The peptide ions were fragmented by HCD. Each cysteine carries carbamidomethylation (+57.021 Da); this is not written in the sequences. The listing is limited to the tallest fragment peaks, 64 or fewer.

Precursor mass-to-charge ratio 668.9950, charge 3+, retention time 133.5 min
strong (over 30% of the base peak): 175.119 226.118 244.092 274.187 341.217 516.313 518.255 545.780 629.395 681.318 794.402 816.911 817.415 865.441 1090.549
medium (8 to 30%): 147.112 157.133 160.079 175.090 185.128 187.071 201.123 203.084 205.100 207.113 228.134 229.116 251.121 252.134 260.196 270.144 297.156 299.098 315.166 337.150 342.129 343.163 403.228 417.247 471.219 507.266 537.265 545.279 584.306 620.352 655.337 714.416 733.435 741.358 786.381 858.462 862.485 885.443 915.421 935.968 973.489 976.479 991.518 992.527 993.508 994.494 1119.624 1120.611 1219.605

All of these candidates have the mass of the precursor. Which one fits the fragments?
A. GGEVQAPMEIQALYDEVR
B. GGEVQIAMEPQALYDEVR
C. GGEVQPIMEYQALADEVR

GGEVQIAMEPQALYDEVR, candidate B. b and y ion matches: 11 for A, 18 for B and 7 for C.

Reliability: 99%
What each peak is:
ion	m/z
y5	681.318
y7	865.441
y6	794.402
y9	1090.549
b3	244.092
y9^2+	545.780
y1	175.119
PQ internal	226.118
y4	518.255
y2	274.187
VQI internal	341.217
y3	403.228
y8	993.508
VQ internal	228.134
PQA internal	297.156
b4	343.163
b6	584.306
IA-CO internal	157.133
y4-NH3^2+	251.121
IA internal	185.128
GE internal	187.071
EV-CO internal	201.123
b7	655.337
b9	915.421
y9-NH3^2+	537.265
a4	315.166
EV internal	229.116
b5	471.219
y8-NH3	976.479
AM internal	203.084
y10	1219.605
AM-CO internal	175.090
b8	786.381